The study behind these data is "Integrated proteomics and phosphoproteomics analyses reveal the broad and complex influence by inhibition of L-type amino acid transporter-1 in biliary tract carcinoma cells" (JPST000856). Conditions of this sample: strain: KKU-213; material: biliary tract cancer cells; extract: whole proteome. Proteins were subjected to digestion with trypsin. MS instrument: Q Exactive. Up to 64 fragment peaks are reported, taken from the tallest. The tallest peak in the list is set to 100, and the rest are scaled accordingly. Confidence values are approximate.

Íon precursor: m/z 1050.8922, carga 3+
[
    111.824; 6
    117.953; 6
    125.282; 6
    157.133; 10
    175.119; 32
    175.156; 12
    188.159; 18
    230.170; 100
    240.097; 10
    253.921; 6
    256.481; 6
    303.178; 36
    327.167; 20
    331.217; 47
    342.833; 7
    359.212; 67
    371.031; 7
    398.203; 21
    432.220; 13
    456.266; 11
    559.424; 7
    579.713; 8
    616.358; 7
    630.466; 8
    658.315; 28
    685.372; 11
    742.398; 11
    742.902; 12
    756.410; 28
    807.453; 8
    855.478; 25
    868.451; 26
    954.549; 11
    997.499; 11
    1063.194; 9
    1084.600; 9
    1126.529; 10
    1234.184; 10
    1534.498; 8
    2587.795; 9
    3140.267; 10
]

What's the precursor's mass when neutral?
From (m/z − 1.00728) × 3 we get 3149.655 Da.

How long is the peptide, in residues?
The peptide is 23 residues long.

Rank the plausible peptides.
(tmt)-EPTQAVVEEQVLDK(tmt)EEPLPEEQR [very strong]

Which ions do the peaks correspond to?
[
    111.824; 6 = n/a
    117.953; 6 = n/a
    125.282; 6 = n/a
    157.133; 10 = n/a
    175.119; 32 = y1
    175.156; 12 = n/a
    188.159; 18 = n/a
    230.170; 100 = whole tag
    240.097; 10 = n/a
    253.921; 6 = n/a
    256.481; 6 = n/a
    303.178; 36 = y2
    327.167; 20 = int PTQ
    331.217; 47 = a1
    342.833; 7 = n/a
    359.212; 67 = b1
    371.031; 7 = n/a
    398.203; 21 = int PTQA
    432.220; 13 = y3
    456.266; 11 = b2
    559.424; 7 = n/a
    579.713; 8 = n/a
    616.358; 7 = n/a
    630.466; 8 = n/a
    658.315; 28 = y5
    685.372; 11 = b4
    742.398; 11 = y10++
    742.902; 12 = y10++ isotope
    756.410; 28 = b5
    807.453; 8 = n/a
    855.478; 25 = b6
    868.451; 26 = y7
    954.549; 11 = b7
    997.499; 11 = y8
    1063.194; 9 = n/a
    1084.600; 9 = n/a
    1126.529; 10 = y9
    1234.184; 10 = n/a
    1534.498; 8 = n/a
    2587.795; 9 = n/a
    3140.267; 10 = n/a
]

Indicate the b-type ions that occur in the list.
b1, b2, b4, b5, b6 and b7.